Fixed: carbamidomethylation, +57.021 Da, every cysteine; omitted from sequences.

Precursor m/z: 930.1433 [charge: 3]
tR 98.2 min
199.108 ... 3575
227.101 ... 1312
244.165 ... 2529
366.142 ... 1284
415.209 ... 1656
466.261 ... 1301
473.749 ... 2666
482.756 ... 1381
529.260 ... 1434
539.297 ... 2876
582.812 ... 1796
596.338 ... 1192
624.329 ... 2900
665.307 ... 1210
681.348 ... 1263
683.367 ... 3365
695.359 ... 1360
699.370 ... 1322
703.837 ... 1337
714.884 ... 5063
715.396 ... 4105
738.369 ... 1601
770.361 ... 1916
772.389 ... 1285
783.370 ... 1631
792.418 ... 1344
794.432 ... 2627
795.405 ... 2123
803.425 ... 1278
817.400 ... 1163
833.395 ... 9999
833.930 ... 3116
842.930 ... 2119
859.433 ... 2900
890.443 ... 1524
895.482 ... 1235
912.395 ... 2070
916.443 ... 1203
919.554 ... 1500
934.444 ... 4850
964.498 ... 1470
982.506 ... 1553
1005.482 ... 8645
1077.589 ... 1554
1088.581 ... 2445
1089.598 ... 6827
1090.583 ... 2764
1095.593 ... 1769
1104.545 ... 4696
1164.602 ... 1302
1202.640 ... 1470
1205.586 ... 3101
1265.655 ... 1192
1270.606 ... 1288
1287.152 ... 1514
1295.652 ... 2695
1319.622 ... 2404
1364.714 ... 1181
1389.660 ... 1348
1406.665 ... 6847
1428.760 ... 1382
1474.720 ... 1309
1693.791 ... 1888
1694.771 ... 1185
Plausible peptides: {"TPPGIASAVTSISTVSNTVATPASYHMK": "98%"}
Modifications: none
Formula: C121H198N32O41S
Precursor error: -1.2 ppm
Matched intensity: 51%
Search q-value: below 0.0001
Interpreted peaks: 199.11 [b(2)] | 415.21 [y(3)] | 466.26 [b(5)] | 596.34 [a(7)] | 624.33 [b(7)] | 665.31 [y(5)] | 695.36 [b(8)] | 703.84 [y(13)^2+] | 794.43 [b(9)] | 833.40 [y(7)] | 895.48 [b(10)] | 916.44 [y(8)-H2O] | 934.44 [y(8)] | 964.50 [b(11)-H2O] | 982.51 [b(11)] | 1005.48 [y(9)] | 1077.59 [b(12)-H2O] | 1095.59 [b(12)] | 1104.55 [y(10)] | 1164.60 [b(13)-H2O] | 1205.59 [y(11)] | 1265.66 [b(14)-H2O] | 1287.15 [y(26)-NH3^2+] | 1295.65 [y(26)^2+] | 1319.62 [y(12)] | 1364.71 [b(15)-H2O] | 1389.66 [y(13)-NH3] | 1406.67 [y(13)] | 1693.79 [y(16)]

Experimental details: Species: Cricetulus griseus. Conditions of this sample: strain: CHO-K1 (monoclonal antibody producing); material: cells; medium: SFM-II; treatment: 37 °C (no shift). The digesting enzyme was trypsin. These are HCD spectra acquired on Orbitrap Eclipse.